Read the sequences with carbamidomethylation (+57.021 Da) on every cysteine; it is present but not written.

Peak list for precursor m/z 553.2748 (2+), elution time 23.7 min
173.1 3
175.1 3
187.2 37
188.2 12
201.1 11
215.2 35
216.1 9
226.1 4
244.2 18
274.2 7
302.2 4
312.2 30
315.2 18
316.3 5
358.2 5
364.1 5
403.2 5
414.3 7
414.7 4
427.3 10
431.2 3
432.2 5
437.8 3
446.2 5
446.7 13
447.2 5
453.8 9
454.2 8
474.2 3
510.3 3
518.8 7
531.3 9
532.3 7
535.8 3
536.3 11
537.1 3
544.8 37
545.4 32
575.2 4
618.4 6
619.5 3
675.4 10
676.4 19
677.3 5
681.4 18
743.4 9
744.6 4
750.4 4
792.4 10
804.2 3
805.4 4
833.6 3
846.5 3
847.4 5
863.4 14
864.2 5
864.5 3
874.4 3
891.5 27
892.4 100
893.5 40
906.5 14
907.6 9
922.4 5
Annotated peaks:
m/z 175.1: y1
m/z 474.2: y4
m/z 531.3: y5
m/z 618.4: y6
m/z 675.4: y7
m/z 891.5: y9
m/z 446.7: y9 2+
m/z 215.2: b2
m/z 302.2: b3
m/z 431.2: b4
m/z 575.2: b6
m/z 874.4: y9-NH3
m/z 187.2: a2
m/z 619.5: y6 isotope
Peptide call: TISEGSGAEVR [99%]
Mods: none
Formula: C44H76N14O19
Calculated mass: 1104.5411 Da
Mass error: -5.5 ppm
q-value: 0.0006
Protein: peptidylprolyl isomerase (AB1Y20_010399, A0AB34IRU9)
Location: 16-26
Organism: Prymnesium parvum
Neutral mass: 1104.535 Da

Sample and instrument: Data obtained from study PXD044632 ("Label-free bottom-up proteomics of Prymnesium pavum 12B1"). The sample analysed here came from Prymnesium parvum. Experimental condition: strain: 12B1; material: lyophilized cell pellet; extract: tryptic peptides (urea/SDS lysate). The proteins had been digested by trypsin. Tandem mass spectra were obtained on Orbitrap Fusion by means of CID fragmentation. Fragment m/z values are accurate only to about 0.5.